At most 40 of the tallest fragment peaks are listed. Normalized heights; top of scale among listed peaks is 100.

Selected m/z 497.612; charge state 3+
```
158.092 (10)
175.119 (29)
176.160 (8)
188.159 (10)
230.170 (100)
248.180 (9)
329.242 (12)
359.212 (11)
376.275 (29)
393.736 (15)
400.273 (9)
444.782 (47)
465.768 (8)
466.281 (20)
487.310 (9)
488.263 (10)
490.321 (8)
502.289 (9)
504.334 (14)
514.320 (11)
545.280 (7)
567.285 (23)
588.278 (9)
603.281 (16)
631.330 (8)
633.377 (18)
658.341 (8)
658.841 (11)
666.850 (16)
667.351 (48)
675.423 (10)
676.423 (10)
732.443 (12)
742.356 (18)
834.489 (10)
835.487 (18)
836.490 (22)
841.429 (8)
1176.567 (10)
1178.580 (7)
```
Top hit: (tmt)-EEDRVEQK(tmt), probability 0.99
Mods: a TMT 6/10/11-plex tag on the N-terminus and a TMT 6/10/11-plex tag on K8; Bonds covered: 7 of 7; Protein match: Tuftelin (TUFT1, Q9NNX1); Location: 218-225
Peak identities: 376.28 [y1], 504.33 [y2], 633.38 [y3], 732.44 [y4], 502.29 [y6^2+], 359.21 [b1], 603.28 [b3], 487.31 [y2-NH3], 742.36 [b4-NH3], 841.43 [b5-NH3], 230.17 [intact tag]

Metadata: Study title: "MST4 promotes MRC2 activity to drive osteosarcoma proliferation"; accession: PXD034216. This one is from Homo sapiens. Recorded for this sample: strain: SaOS-2; material: osteosarcoma cells; tmt mix: MST4 overexpression and empty vector control, three replicates each. Proteins were digested with trypsin. Spectra were recorded on Orbitrap Fusion using HCD fragmentation.